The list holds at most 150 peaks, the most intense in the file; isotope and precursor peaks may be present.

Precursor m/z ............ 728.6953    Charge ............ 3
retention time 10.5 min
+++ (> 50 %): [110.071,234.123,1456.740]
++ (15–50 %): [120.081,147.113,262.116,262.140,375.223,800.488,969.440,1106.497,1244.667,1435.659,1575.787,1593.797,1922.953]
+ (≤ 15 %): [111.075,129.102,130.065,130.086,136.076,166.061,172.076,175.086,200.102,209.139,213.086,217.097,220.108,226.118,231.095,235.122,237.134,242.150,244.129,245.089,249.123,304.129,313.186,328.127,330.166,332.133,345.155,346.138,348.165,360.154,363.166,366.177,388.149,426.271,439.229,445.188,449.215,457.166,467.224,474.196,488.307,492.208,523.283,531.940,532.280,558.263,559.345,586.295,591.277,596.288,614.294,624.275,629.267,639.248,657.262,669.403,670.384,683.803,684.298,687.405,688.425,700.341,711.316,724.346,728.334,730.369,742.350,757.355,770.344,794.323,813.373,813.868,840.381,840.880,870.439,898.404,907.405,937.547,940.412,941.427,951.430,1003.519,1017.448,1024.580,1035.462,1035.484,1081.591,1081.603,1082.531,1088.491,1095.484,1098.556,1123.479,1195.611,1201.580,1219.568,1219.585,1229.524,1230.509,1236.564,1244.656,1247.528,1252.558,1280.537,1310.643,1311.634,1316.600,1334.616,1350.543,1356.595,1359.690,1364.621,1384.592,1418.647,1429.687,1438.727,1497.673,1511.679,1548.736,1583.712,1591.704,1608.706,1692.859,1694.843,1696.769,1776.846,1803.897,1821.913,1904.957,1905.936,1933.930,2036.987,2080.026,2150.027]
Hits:
#1 NFTEVHPDYGSHIQALLDK (0.99)
Modifications: none | Elemental formula: C98H146N26O31 | Error: -0.3 ppm | Share of listed intensity explained: 64% | Precursor neutral mass: 2183.064 Da | Order not shown by the fragments: N1-F2
Peak identities: imm. H (110.07), imm. H M+1 (111.08), imm. F (120.08), y1-H2O (129.10), y1-NH3 (130.09), imm. Y (136.08), y1 (147.11), internal QA (200.10), internal VH-CO (209.14), internal PD (213.09), a2 (234.12), internal VH (237.13), internal IQ (242.15), y2-H2O (244.13), b2-NH3 (245.09), internal FT (249.12), b2 (262.12), y2 (262.14), internal IQA (313.19), internal TEV (330.17), b3-H2O (345.16), b3-NH3 (346.14), internal EVH-H2O (348.17), b3 (363.17), internal EVH (366.18), y3 (375.22), internal IQAL (426.27), internal VHPD (449.22), internal TEVH (467.22), b4-H2O (474.20), y4 (488.31), b4 (492.21), y5 (559.35), b5 (591.28), b11++ (624.28), internal PDYGSH (657.26), y6 (687.41), b6-NH3 (711.32), y7 (800.49), b14++ (813.37), b14++ M+1 (813.87), b15-NH3++ (840.38), b15-NH3++ M+1 (840.88), y8 (937.55), b8 (940.41), y9 (1024.58), y10 (1081.60), b11-H2O (1229.52), b11-NH3 (1230.51), y11 (1244.67), b11 (1247.53), a12 (1356.60), y12 (1359.69), b12 (1384.59), y13-H2O (1438.73), y13 (1456.74), b13 (1497.67), y14-H2O (1575.79), y14 (1593.80), b14-NH3 (1608.71), y15 (1692.86), b15 (1696.77), y16-H2O (1803.90), y16 (1821.91), b17 (1922.95)

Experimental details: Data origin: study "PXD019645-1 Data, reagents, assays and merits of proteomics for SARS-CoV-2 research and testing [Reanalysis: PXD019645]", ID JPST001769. Peptides were generated by digestion with trypsin. Acquired on Orbitrap Fusion Lumos.